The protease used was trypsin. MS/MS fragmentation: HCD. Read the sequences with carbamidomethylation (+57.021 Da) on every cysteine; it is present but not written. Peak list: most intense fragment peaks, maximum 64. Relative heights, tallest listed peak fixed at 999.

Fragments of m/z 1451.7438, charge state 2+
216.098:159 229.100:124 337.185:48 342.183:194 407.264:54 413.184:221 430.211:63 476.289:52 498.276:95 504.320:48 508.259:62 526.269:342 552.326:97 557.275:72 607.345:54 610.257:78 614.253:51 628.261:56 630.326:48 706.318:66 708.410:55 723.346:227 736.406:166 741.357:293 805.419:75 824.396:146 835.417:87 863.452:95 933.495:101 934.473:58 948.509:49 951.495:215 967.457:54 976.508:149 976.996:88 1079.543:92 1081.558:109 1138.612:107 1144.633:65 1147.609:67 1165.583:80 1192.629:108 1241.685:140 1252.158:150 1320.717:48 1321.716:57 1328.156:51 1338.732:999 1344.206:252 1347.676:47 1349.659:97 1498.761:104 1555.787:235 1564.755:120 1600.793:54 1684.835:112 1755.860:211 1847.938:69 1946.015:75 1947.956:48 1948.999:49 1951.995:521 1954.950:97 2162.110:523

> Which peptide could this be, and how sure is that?
SQPSPMLPLPVAEGCPPPALTEEMLLK
Confidence: confident

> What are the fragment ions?
1338.732  y12+
2162.110  y20+
1951.995  y18+
526.269  internal PSPML
741.357  b7+
1344.206  y25++
1555.787  y14+
723.346  b7-H2O+
413.184  internal PSPM
951.495  b9+
1755.860  y16+
342.183  internal PML
216.098  b2+
1252.158  y23++
976.508  y18++
1241.685  y11+
229.100  internal PM
1564.755  b15+
1684.835  y15+
1081.558  y20++
1498.761  y13+
933.495  b9-H2O+
863.452  y7+
610.257  b6-H2O+
1147.609  b11+
1144.633  y10+
934.473  b9-NH3+
1321.716  y12-NH3+
407.264  internal PLPV
607.345  internal PLPVAE
476.289  internal PPPAL
1320.717  y12-H2O+
504.320  y4+
1347.676  b13+

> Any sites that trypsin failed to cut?
None.

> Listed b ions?
b2, b7, b9, b11, b13 and b15.

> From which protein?
INO80 complex subunit B (INO80B, Q9C086), residues 189 to 215.